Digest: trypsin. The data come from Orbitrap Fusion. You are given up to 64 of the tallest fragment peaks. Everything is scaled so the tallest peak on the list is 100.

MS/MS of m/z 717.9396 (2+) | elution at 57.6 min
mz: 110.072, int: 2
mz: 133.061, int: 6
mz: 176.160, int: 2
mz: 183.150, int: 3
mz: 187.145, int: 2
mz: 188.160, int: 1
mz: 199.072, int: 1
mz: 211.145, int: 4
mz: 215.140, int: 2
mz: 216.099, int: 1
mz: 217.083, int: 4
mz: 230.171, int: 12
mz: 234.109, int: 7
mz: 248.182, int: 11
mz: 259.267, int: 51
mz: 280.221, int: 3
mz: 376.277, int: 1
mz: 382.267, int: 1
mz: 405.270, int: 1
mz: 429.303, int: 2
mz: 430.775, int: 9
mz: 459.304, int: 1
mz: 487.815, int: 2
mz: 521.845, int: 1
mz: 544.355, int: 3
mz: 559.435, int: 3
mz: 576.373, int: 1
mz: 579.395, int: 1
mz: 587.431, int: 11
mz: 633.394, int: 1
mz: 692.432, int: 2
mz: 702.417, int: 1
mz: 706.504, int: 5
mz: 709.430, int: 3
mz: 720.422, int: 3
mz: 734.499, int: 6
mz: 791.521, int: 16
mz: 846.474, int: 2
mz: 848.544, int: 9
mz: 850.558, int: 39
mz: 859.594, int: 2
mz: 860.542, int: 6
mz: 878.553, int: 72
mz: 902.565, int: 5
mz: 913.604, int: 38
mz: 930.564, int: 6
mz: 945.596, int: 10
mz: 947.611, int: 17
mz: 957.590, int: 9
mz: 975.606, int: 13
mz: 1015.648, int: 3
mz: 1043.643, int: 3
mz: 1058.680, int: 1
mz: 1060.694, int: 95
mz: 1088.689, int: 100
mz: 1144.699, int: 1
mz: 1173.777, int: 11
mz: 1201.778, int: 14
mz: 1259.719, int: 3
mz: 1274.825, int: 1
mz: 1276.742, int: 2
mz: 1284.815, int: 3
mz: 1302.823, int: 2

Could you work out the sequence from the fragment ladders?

Precursor neutral mass is 1433.865 Da (m/z 717.9396, charge state 2+).

Reading from the N-terminal end, the b series starts at a proton (1.007):
b1 587.431: +586.424 = K(+229.16) with the terminal +229.16
b2 734.499: +147.068 = F
b3 791.521: +57.022 = G
b4 878.553: +87.032 = S
b5 975.606: +97.053 = P
b6 1088.689: +113.083 = L/I
b7 1201.778: +113.089 = L/I
b8 1302.823: +101.045 = T
The last b ion falls 114.04 short of MH+ minus water, which corresponds to N

With a calculated mass of 1433.865 Da, [TMT6plex]-K[TMT6plex]FGSPLITN is the matched peptide. Telling L from I takes more than these masses.

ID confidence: confident, 99%
Assignments: b(6) 1088.689, a(6) 1060.694, b(4) 878.553, a(4) 850.558, a(5) 947.611, b(3) 791.521, b(7) 1201.778, b(5) 975.606, cleaved tag 230.171, b(1) 587.431, a(7) 1173.777, b(5)-H2O 957.590, b(4)-H2O++ 430.775, y(2) 234.109, b(2) 734.499, y(1) 133.061, b(4)-H2O 860.542, a(2) 706.504, y(2)-NH3 217.083, internal PL 211.145, internal PL-CO 183.150, a(1) 559.435, b(8)-H2O 1284.815, prec-NH3++ 709.430, b(8) 1302.823, internal IT 215.140, internal IT-CO 187.145, a(8) 1274.825, y(2)-H2O 216.099